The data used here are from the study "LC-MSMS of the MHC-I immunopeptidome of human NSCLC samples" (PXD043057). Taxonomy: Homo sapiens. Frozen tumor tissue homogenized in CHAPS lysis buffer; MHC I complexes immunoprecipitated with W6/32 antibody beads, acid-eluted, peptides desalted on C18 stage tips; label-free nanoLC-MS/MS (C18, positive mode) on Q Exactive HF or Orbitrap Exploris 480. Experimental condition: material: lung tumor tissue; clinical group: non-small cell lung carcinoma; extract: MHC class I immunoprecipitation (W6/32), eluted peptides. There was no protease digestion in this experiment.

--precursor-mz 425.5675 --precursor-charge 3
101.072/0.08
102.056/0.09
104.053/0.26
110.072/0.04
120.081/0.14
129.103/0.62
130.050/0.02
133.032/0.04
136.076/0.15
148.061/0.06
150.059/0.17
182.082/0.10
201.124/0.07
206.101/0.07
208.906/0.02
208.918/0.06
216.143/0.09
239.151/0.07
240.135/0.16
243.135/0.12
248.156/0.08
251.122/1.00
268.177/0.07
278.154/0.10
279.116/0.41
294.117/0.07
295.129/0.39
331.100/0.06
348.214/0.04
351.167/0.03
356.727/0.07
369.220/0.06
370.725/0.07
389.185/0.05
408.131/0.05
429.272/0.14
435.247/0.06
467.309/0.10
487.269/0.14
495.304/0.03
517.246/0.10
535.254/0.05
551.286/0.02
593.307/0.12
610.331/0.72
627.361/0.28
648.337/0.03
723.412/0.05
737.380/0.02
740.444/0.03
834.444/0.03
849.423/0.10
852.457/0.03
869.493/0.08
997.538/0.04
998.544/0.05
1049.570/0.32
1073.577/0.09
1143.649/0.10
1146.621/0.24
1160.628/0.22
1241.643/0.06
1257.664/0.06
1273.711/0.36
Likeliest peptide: KRVQDLEQKM - secure, 99%
Elemental formula: C53H95N17O17S; Monoisotopic mass: 1273.6813 Da; Backbone bonds with an ion: 5 of 9; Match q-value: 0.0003; Protein match: Signal transducer and activator of transcription 3 (STAT3, P40763); Position in protein: 153-162; Species: Homo sapiens
Marked peaks: 101.072 imm Q | 102.056 imm E | 104.053 imm M | 150.059 y1 | 248.156 b4-NH3^2 | 268.177 b2-NH3 | 278.154 y2 | 370.725 b6^2 | 389.185 y3-NH3 | 435.247 b7^2 | 495.304 b4-NH3 | 517.246 y4-H2O | 535.254 y4 | 610.331 b5-NH3 | 627.361 b5 | 648.337 y5 | 723.412 b6-NH3 | 740.444 b6 | 852.457 b7-NH3 | 869.493 b7 | 997.538 b8 | 998.544 b8+i